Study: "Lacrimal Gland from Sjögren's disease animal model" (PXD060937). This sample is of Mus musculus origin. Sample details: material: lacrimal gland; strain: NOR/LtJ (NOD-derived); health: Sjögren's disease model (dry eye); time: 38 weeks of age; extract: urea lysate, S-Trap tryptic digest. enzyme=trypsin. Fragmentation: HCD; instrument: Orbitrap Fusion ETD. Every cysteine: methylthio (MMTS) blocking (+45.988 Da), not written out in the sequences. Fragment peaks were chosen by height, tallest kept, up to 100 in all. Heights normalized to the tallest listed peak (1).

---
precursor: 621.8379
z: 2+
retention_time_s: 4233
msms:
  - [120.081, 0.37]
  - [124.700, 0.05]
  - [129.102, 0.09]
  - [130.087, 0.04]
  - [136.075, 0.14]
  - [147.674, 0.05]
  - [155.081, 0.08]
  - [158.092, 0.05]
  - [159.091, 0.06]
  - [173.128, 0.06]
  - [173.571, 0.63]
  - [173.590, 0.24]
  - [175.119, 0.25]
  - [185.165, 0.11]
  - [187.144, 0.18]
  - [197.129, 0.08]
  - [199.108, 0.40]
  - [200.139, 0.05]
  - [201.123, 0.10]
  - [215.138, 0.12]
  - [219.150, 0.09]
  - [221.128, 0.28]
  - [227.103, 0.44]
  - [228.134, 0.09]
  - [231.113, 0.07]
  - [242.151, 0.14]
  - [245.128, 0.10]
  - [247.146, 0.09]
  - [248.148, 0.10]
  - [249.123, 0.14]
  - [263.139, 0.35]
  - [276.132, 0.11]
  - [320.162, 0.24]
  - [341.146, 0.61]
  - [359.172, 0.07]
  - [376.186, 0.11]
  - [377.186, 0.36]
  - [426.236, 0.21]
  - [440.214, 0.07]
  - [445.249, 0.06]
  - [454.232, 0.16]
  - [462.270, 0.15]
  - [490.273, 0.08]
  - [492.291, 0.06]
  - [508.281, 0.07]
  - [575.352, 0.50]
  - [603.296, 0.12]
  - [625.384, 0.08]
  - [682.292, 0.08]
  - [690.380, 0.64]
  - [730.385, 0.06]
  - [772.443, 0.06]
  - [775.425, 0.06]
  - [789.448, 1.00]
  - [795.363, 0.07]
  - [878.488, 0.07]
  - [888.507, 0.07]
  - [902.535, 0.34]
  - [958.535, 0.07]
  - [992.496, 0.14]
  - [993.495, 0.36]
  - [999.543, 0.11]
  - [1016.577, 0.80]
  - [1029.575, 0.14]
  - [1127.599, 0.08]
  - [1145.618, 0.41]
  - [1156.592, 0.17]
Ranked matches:
1. PENIVDLSLSR (0.99)
Chemical formula: C53H91N15O19; Error: -0.3 ppm; Matched intensity: 51%; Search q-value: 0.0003; Taxon: Mus musculus; Residues whose order the peaks leave open: S8-S10
Ions assigned: 175.119 = y1 +R | 462.270 = y4 +SLS | 575.352 = y5 +L | 690.380 = y6 +D | 789.448 = y7 +V | 902.535 = y8 +I | 1016.577 = y9 +N | 1145.618 = y10 +E | 227.103 = b2 +PE | 341.146 = b3 +N | 454.232 = b4 +I | 158.092 = y1-17 | 245.128 = y2-17 | 999.543 = y9-17 | 1127.599 = y10-18 | 199.108 = a2 | 426.236 = a4 | 173.128 = internal LS-28 | 200.139 = internal NI-28 | 201.123 = internal LS | 228.134 = internal NI